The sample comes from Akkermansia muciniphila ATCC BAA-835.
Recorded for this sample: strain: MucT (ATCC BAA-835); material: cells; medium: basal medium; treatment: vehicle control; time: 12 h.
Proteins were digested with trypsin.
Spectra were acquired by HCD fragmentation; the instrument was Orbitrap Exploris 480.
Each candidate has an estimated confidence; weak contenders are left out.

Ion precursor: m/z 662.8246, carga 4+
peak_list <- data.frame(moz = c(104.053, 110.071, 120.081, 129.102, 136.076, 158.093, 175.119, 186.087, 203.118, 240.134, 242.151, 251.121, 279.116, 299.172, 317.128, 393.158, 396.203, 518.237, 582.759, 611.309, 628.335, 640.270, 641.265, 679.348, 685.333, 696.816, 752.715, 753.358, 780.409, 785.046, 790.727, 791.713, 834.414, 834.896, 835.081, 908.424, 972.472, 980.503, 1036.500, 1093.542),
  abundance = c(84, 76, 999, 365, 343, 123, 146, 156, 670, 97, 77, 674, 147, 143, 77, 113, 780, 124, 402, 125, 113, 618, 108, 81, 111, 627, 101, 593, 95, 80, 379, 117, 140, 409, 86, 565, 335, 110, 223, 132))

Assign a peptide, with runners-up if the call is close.
1) FMNALQKFYLLDEEDYPCRPR	99%

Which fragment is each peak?
imm. M 104.053
imm. F 120.081
imm. Y 136.076
y(1)-NH3 158.093
y(1) 175.119
NA internal 186.087
LQ internal 242.151
a(2) 251.121
b(2) 279.116
NAL internal 299.172
MNA internal 317.128
b(3) 393.158
y(6)²⁺ 396.203
y(8)²⁺ 518.237
y(9)²⁺ 582.759
y(5)-NH3 611.309
y(5) 628.335
y(10)²⁺ 640.270
y(11)²⁺ 696.816
y(18)³⁺ 752.715
y(12)²⁺ 753.358
y(19)³⁺ 790.727
y(13)²⁺ 834.896
y(14)²⁺ 908.424
y(15)²⁺ 972.472
b(8) 980.503
y(16)²⁺ 1036.500

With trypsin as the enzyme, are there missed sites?
The enzyme failed to cut after K7, giving a count of 1.

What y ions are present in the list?
y1, y5, y6, y8, y9, y10, y11, y12, y13, y14, y15, y16, y18 and y19.